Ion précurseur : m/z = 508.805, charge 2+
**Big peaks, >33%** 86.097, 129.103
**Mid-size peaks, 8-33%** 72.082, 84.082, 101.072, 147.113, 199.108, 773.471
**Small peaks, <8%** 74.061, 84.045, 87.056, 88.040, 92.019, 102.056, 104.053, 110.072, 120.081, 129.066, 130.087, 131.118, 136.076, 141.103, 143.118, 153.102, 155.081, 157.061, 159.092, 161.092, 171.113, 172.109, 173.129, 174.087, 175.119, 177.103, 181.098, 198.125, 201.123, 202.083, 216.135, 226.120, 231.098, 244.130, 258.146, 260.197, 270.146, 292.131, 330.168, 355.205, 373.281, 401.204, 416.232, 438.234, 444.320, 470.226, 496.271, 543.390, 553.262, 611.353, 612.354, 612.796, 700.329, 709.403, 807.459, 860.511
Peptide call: [+57.0215]-VSTEVALLK
Match probability: 0.90
Could also be: none
Elemental formula: C45H81N11O15; Explained intensity: 66%; Cleavages seen: 7 of 8; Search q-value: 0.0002; Order taken from the database: T3-E4
Assigned peaks:
| m/z | ion |
|---|---|
| 72.082 | Imm-V |
| 74.061 | Imm-T |
| 84.045 | Imm-E-H2O |
| 84.082 | Imm-K-NH3 |
| 86.097 | Imm-L/I |
| 102.056 | Imm-E |
| 129.103 | a1 |
| 130.087 | y1-NH3 |
| 143.118 | int. VA-CO |
| 147.113 | y1 |
| 171.113 | int. VA |
| 216.135 | a2 |
| 226.120 | b2-H2O |
| 231.098 | int. TE |
| 244.130 | b2 |
| 260.197 | y2 |
| 330.168 | int. TEV |
| 373.281 | y3 |
| 401.204 | int. TEVA |
| 444.320 | y4 |
| 543.390 | y5 |
| 773.471 | y7 |
| 860.511 | y8 |

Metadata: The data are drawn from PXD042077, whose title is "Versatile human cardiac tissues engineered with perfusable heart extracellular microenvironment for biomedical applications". Material from Sus scrofa domesticus was analysed. Porcine hearts decellularized and processed to ECM hydrogel; bottom-up proteomics digestion; LC-MS/MS on Q Exactive HF. Sample conditions: material: decellularized heart extracellular matrix hydrogel. The enzyme used for digestion was trypsin. Setup: Q Exactive HF, HCD.